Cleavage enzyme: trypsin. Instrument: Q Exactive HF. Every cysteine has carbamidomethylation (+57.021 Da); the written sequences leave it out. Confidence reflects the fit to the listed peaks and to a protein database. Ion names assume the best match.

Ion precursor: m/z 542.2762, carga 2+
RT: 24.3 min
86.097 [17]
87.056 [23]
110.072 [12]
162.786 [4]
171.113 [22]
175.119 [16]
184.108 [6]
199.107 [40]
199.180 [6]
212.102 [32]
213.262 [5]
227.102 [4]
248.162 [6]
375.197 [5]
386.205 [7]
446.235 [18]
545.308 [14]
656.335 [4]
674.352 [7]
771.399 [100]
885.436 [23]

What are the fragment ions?
87.056 = imm. N, 171.113 = a2, 175.119 = y1, 184.108 = internal PN-28, 199.107 = b2, 212.102 = internal PN, 227.102 = internal PE, 375.197 = y3, 386.205 = y7^2, 446.235 = y4, 545.308 = y5, 656.335 = y6-18, 674.352 = y6, 771.399 = y7, 885.436 = y8

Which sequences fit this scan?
{"TPNPEVAAER": "high, 99%"}

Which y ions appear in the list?
y1, y3, y4, y5, y6, y7 and y8.